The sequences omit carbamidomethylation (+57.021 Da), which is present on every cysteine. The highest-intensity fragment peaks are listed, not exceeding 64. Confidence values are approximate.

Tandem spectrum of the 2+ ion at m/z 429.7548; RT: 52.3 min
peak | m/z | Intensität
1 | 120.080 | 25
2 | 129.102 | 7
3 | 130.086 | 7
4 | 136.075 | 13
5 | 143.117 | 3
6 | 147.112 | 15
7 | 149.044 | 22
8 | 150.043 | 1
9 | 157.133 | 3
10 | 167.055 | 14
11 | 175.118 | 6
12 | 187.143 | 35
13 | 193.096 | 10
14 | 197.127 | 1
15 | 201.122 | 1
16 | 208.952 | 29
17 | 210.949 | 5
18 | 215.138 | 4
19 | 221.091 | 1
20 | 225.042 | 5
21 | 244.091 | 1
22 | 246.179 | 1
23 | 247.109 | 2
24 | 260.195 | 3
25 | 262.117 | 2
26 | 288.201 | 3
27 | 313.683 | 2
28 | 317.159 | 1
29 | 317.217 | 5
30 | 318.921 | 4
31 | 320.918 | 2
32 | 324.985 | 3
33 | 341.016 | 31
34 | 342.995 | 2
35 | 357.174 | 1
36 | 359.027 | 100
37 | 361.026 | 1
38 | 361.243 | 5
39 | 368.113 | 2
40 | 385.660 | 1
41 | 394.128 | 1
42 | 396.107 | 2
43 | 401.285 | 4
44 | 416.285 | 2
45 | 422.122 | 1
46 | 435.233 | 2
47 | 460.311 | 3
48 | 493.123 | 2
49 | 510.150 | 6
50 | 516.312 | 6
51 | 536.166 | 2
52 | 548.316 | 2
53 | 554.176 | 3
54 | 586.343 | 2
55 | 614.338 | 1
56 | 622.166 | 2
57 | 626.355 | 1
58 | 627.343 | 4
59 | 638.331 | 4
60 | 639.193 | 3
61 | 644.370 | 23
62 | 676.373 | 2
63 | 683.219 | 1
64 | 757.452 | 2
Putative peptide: TLQDIIR [0.99]
Modified residues: none; Chemical formula: C37H67N11O12; Calculated mass: 857.4971 Da; Explained intensity: 20%; Bonds covered: 6 of 6; Peptide ends: one end was not made by the enzyme
Identified fragments: 187.143 is a_2; 644.370 is y_5; 516.312 is y_4; 175.118 is y_1; 215.138 is b_2; 401.285 is y_3; 627.343 is y_5-NH3; 288.201 is y_2; 313.683 is y_5-H2O^2; 757.452 is y_6; 626.355 is y_5-H2O; 197.127 is b_2-H2O

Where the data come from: The biological material was derived from Mus musculus. Conditions of this sample: strain: C57BL/6J; material: quadriceps muscle; extract: multiplexed kinase inhibitor bead enrichment. Proteins were digested with trypsin. MS instrument: Q Exactive HF | fragmentation: HCD.